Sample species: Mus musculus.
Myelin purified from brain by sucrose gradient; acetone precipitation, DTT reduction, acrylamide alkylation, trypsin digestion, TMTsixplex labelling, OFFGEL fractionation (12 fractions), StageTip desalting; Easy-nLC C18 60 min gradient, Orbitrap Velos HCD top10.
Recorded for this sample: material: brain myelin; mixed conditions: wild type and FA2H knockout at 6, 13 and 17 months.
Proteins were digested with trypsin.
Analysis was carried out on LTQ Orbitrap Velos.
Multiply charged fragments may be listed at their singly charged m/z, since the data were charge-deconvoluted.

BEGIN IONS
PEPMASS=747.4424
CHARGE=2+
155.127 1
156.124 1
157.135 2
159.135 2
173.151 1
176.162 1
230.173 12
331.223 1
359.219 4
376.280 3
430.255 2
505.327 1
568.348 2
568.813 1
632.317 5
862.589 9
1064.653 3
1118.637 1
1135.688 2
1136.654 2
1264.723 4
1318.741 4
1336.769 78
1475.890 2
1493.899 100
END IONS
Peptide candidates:
1. (+229.16)-EASDK(+229.16)EK(+229.16) (probable)
PTMs: a TMT 6/10/11-plex tag on the N-terminus, a TMT 6/10/11-plex tag on K5 and a TMT 6/10/11-plex tag on K7
Formula: C56[13C]12H115N12[15N]3O21
Mass error: -0.2 ppm
Matched intensity: 59%
Bonds covered: 5 of 6
Observed mass: 1492.870 Da
Order not shown by the fragments: S3-D4
Annotation: {"376.280": "y1", "505.327": "y2", "862.589": "y3", "1064.653": "y5", "1135.688": "y6", "568.348": "y6++", "359.219": "b1", "430.255": "b2", "632.317": "b4", "1118.637": "b6", "331.223": "a1", "1493.899": "prec", "230.173": "whole tag"}